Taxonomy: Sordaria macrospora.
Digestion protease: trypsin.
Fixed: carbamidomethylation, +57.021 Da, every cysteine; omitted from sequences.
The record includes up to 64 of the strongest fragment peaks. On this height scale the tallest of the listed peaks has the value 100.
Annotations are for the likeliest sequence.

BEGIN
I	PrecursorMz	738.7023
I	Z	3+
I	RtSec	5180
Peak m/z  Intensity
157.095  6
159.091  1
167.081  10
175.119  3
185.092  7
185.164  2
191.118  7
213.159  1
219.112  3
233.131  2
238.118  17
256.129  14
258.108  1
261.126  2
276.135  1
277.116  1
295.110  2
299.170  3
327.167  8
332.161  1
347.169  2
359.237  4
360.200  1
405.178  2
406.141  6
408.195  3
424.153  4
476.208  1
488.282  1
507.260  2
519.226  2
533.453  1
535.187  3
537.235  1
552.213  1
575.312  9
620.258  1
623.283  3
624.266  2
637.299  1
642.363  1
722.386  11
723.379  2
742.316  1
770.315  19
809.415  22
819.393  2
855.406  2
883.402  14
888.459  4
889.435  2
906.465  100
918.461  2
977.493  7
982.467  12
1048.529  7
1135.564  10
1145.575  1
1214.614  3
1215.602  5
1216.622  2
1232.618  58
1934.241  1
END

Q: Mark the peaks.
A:
175.119 → y1
359.237 → y3
488.282 → y4
575.312 → y5
722.386 → y6
809.415 → y7
906.465 → y8
977.493 → y9
1048.529 → y10
1135.564 → y11
1232.618 → y12
219.112 → b2
347.169 → b3
476.208 → b4
623.283 → b5
770.315 → b6
883.402 → b7
982.467 → b8
888.459 → y8-H2O
889.435 → y8-NH3
1214.614 → y12-H2O
1215.602 → y12-NH3
191.118 → a2
742.316 → a6
855.406 → a7
157.095 → int. PS-CO
167.081 → int. PS-H2O
185.092 → int. PS
185.164 → int. IV-CO
213.159 → int. IV
233.131 → int. M(+15.99)I-CO
238.118 → int. PSA-H2O
256.129 → int. PSA
258.108 → int. QE
261.126 → int. M(+15.99)I
276.135 → int. FQ
277.116 → int. EF
295.110 → int. FM(+15.99)
327.167 → int. PSAA
332.161 → int. PSF
405.178 → int. FQE
406.141 → int. EFM(+15.99)-H2O
408.195 → int. FM(+15.99)I
424.153 → int. EFM(+15.99)
507.260 → int. FM(+15.99)IV
537.235 → int. EFM(+15.99)I
552.213 → int. QEFM(+15.99)

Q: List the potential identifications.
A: AFQEFM(+15.99)IVPSAAPSFSEALR (prob. 99%)

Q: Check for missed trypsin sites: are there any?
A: Count: 0.